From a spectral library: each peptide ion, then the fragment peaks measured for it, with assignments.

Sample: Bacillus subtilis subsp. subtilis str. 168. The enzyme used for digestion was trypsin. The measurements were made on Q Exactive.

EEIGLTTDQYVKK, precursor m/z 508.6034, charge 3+
101.071 107 imm Q
102.055 253 a1
110.072 397
120.081 523
129.066 170
129.103 999 y1-H2O
130.087 528 y1-NH3
136.076 917 imm Y
138.092 61
143.118 836 internal IG-CO
147.113 763 y1
154.098 112
155.081 180
157.097 79
167.082 95
171.113 439 internal IG
172.109 103
182.093 138
187.144 115 internal LT-CO
191.119 62
195.075 226
197.104 61
197.128 106 internal LT-H2O
199.107 73
200.103 60
201.124 72
203.103 105 internal TT
208.073 70
213.088 216
215.139 222 internal LT
217.082 81 internal TD
225.099 289
226.156 73
228.135 98
231.098 332 a2
241.080 253 b2-H2O
244.095 90 internal DQ
258.108 120
259.093 239 b2
272.161 115 internal GLT
275.208 389 y2
292.130 176 internal QY
299.140 137
300.143 228
326.172 150
354.166 90 b3-H2O
372.260 92
374.275 76 y3
411.188 114 b4-H2O
480.258 160
537.344 92 y4
630.397 107
648.377 92 y5-NH3
665.398 121 y5
688.426 70
689.423 107
727.343 144
780.432 227 y6
781.417 103
851.474 74
881.475 456 y7
982.520 815 y8
1152.620 390 y10
1210.581 131
Est. probability: 0.99

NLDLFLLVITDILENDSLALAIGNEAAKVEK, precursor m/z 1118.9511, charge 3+
120.081 120 imm F
129.102 119 y1-H2O
136.076 74
185.166 80 internal LV-CO
200.140 468 a2
201.124 109 internal SL
210.774 313
213.161 74 internal LV
227.176 75 internal LL
228.134 999 b2
229.117 122 internal LD
233.166 61 internal LF-CO
261.161 153 internal LF
276.155 75 y2
326.137 60 b3-NH3
326.242 115 internal LLV
330.165 295 internal ITD
342.202 127 internal LDL
343.161 847 b3
374.243 181 internal LFL
375.224 130 y3
376.187 264 internal DLF
411.224 81
429.238 80 internal VITD
439.217 82 b4-NH3
443.252 118 internal ITDI
445.210 67
456.245 453 b4
471.255 64
489.271 140 internal LDLF
503.320 110 y4
524.307 84
542.321 114
558.294 108
574.357 131 y5
586.290 111 b5-NH3
603.313 405 b5
645.389 104 y6
655.403 105
671.366 105
699.371 215 b6-NH3
716.401 315 b6
784.455 86
812.458 232 b7-NH3
829.480 200 b7
928.547 120 b8
945.499 583 y9
1049.557 60
1058.581 393 y10
1107.087 196 y21^2
1129.622 583 y11
1242.698 312 y12
1265.169 68
1313.744 298 y13
1377.264 92
1450.744 74
1513.870 118 y15
1718.817 87
1742.941 87 y17
1985.068 61 y19
2314.206 491 y22
2427.292 467 y23
2526.360 453 y24
2638.438 280
Est. probability: 0.99